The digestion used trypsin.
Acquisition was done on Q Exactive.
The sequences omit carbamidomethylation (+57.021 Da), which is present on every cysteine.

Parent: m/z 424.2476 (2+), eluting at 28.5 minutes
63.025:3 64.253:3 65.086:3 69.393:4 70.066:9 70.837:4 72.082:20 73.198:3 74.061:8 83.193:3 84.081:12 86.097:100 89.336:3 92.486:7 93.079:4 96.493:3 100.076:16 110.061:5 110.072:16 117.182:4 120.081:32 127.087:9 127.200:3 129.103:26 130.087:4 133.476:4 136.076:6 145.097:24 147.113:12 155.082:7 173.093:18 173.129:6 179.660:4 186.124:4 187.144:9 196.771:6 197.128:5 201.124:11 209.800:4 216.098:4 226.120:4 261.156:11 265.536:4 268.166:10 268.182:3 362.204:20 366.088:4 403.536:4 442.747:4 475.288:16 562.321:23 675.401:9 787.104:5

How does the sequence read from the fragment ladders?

The 2+ precursor ion, m/z 424.2476, has neutral mass 846.481 Da.

y series, C-terminal end first, starting from the mass of water plus a proton (19.018):
y1 147.113: +128.095 = K
y2 261.156: +114.043 = N
y3 362.204: +101.048 = T
y4 475.288: +113.084 = L/I
y5 562.321: +87.033 = S
y6 675.401: +113.080 = L/I
Subtracting the last y ion from MH+: 172.09 = possibly A + T (order not shown)

The steps fix <gap 172.09>LSLTNK, where a mass stands for residues that they leave open. L is written for L/I.

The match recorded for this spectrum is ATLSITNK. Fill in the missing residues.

172.09 Da is AT, whose residues add up to 172.085.
Peptide mass: 846.481 Da (calculated).

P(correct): 99%
Ions assigned: Imm-T at 74.061; Imm-K-NH3 at 84.081; Imm-L/I at 86.097; y1-H2O at 129.103; y1-NH3 at 130.087; a2 at 145.097; y1 at 147.113; b2-H2O at 155.082; b2 at 173.093; internal-LS-CO at 173.129; internal-LS at 201.124; internal-TN at 216.098; y2 at 261.156; b3-H2O at 268.166; y3 at 362.204; y4 at 475.288; y5 at 562.321; y6 at 675.401